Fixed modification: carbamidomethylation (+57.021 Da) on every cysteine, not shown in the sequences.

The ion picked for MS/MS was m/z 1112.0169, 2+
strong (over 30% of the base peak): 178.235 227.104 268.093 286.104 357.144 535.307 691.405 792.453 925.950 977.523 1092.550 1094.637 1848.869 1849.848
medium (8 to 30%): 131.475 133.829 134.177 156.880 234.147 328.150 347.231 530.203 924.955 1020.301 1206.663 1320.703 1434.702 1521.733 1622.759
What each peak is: y2 (234.147) | y3 (347.231) | y5 (535.307) | y7 (691.405) | y8 (792.453) | y10 (977.523) | y11 (1092.550) | y14 (1434.702) | y15 (1521.733) | y16 (1622.759) | y18 (1848.869) | y18++ (924.955) | b3-H2O (286.104) | b4-H2O (357.144) | internal-PE (227.104) | internal-PET (328.150)
Rank 1: DTSAPETSDNLDNATGVSTLSK
Chance of being right: 99%
Other contenders: none
PTMs: none
Formula: C89H147N25O41
Error: +0.3 ppm
Explained intensity: 63%
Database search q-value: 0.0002
Protein match: Uncharacterized protein LOC113492127 isoform X1 (LOC113492127, A0A7E5VAF0)
Organism: Trichoplusia ni
Measured neutral mass: 2222.019 Da
Order not shown by the fragments: D1-A4, P5-E6, D9-L11, N13-A14, G16-V17, S18-T19, S21-K22

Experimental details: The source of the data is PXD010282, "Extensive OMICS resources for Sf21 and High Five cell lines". Species listed for the study: Spodoptera frugiperda and Trichoplusia ni. Experimental condition: strain: High Five; material: cells; extract: tryptic peptides, high pH reversed-phase prefractionated; method: MaxQuant Andromeda peak list, HCD FTMS. Proteins were cut into peptides with trypsin. These are deconvoluted peaks, so an ion of higher charge, the precursor included, can appear at its 1+ m/z.